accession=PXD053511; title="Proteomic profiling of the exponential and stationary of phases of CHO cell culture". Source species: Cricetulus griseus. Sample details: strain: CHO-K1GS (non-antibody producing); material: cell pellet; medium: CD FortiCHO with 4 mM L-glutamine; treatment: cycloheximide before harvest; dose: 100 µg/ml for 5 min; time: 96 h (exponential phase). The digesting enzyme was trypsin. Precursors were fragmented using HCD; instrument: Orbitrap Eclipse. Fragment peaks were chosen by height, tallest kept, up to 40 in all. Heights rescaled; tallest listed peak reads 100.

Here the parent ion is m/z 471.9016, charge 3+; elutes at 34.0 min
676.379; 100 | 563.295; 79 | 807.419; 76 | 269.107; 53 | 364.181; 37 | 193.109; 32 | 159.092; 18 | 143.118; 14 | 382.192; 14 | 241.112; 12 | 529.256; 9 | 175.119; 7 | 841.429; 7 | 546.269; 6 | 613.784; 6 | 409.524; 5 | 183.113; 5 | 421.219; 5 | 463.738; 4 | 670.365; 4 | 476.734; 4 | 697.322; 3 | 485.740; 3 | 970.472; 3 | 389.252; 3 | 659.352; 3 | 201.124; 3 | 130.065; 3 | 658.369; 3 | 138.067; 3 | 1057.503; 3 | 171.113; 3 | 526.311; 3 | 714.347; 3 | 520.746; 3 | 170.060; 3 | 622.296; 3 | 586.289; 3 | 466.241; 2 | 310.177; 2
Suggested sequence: GIWSEGNGSHTIR, 99%
Modifications: none
Intensity explained: 18%
Backbone bonds with an ion: 8 of 12
Neutral mass: 1412.683 Da
Peak assignments: 159.09 is imm. W; 143.12 is a2; 529.26 is y10²⁺; 175.12 is y1; 841.43 is y8; 613.78 is y11-NH3²⁺; 421.22 is y8²⁺; 670.37 is y6; 476.73 is y9-H2O²⁺; 485.74 is y9²⁺; 970.47 is y9; 389.25 is y3; 1057.50 is y10; 171.11 is b2; 526.31 is y4; 520.75 is y10-NH3²⁺; 622.30 is y11²⁺
Probably co-isolated: HMLPSGFR (2+), giving 269.11 is b2; 382.19 is b3; 466.24 is y4; 563.30 is y5; 676.38 is y6; 807.42 is y7